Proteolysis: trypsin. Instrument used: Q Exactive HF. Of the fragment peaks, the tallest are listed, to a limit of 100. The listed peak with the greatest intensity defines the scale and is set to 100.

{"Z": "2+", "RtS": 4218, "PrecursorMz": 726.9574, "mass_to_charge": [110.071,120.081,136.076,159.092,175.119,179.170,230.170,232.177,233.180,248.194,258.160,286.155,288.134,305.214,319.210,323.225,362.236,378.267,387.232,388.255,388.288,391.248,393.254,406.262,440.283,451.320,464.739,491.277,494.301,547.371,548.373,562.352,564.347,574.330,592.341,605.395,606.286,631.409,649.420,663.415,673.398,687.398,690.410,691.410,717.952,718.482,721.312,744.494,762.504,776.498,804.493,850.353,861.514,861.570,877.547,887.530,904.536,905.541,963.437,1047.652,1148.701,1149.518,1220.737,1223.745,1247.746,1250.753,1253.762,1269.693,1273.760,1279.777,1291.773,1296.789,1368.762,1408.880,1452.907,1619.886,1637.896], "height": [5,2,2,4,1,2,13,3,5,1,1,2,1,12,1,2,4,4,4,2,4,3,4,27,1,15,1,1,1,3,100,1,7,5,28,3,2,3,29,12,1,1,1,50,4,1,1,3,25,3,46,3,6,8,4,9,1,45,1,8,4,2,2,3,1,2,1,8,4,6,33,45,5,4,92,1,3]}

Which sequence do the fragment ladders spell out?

Precursor m/z 726.9574, charge 2+, neutral mass 1451.900 Da.

Take water plus a proton (19.018) as the start and read the y series from the C-terminus:
y1 451.320: +432.302 = K(+304.21)
y2 548.373: +97.053 = P
y3 649.420: +101.047 = T
y4 762.504: +113.084 = L/I
y5 861.570: +99.066 = V
y6 1047.652: +186.082 = W
Remainder from the last y ion to MH+: 405.26 = T with the terminal +304.21

b series read N-terminus first; origin at a proton (1.007):
b1 406.262: +405.255 = T with the terminal +304.21
b2 592.341: +186.079 = W
b3 691.410: +99.069 = V
b4 804.493: +113.083 = L/I
b5 905.541: +101.048 = T
The gap from the last b ion to the whole peptide (MH+, less water) is 529.36, which corresponds to a gap, perhaps K(+304.21) + P

The peptide in the match is (+304.21)-TWVLTPK(+304.21), at 1451.900 Da by calculation. Note that the steps do not separate L from I.

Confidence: high
Ion assignments: 548.373 = y2, 1452.907 = precursor, 691.410 = b3, 804.493 = b4, 905.541 = b5, 649.420 = y3, 592.341 = b2, 406.262 = b1, 762.504 = y4, 451.320 = y1, 305.214 = cleaved tag, 663.415 = a3, 887.530 = b5-H2O, 861.570 = y5, 1047.652 = y6, 564.347 = a2, 574.330 = b2-H2O, 877.547 = a5, 378.267 = a1, 159.092 = imm(W), 717.952 = precursor-H2O^2, 776.498 = a4, 631.409 = y3-H2O, 744.494 = y4-H2O, 286.155 = int(WV), 673.398 = b3-H2O, 258.160 = int(WV-CO)